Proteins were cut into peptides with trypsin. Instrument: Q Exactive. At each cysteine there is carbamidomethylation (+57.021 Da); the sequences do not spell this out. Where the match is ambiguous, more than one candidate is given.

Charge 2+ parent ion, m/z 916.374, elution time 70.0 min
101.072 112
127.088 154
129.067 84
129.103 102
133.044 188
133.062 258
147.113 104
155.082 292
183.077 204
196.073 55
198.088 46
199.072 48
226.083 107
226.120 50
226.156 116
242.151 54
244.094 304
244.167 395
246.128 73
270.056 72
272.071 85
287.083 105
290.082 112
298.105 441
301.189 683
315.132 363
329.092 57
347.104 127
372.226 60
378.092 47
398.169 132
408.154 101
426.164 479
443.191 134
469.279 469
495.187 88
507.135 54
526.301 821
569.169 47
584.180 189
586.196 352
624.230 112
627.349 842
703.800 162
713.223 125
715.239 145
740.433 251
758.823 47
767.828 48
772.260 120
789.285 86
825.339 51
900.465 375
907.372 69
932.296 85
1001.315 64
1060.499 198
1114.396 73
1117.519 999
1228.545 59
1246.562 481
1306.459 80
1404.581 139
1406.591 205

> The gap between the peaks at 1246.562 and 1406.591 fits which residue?
The observed gap, 160.029, agrees with the residue mass of cysteine (C) with carbamidomethylation, 160.031.

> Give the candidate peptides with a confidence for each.
  (pyro)-QADQCEGCCITGPAGPK [0.99]

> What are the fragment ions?
y1+ 147.113 | y2+ 244.167 | y3+ 301.189 | y4+ 372.226 | y5+ 469.279 | y6+ 526.301 | y7+ 627.349 | y8+ 740.433 | y9+ 900.465 | y10+ 1060.499 | y11+ 1117.519 | y12+ 1246.562 | y13+ 1406.591 | y13++ 703.800 | y14++ 767.828 | y15++ 825.339 | b2+ 183.077 | b3+ 298.105 | b4+ 426.164 | b5+ 586.196 | b6+ 715.239 | b7+ 772.260 | b8+ 932.296 | b11+ 1306.459 | y1-H2O+ 129.103 | y2-H2O+ 226.156 | y12-H2O+ 1228.545 | y14-H2O++ 758.823 | b4-H2O+ 408.154 | b5-NH3+ 569.169 | a2+ 155.082 | a4+ 398.169 | precursor-H2O++ 907.372 | int(AG) 129.067 | int(GPA) 226.120 | int(DQ) 244.094 | int(CE-H2O) 272.071 | int(CE) 290.082 | int(ADQ) 315.132 | int(CEG-H2O) 329.092 | int(CEG) 347.104 | int(GCC) 378.092 | int(CEGC) 507.135 | Imm-Q 101.072 | Imm-C(cam) 133.044

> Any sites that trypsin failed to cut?
None were missed.

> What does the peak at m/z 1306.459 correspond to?
m/z 1306.459: b11+, the first 11 residues (QADQCEGCCIT), charge 1+.

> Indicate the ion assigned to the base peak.
m/z 1117.519 corresponds to y11+, i.e. the last 11 residues (GCCITGPAGPK), charge 1+.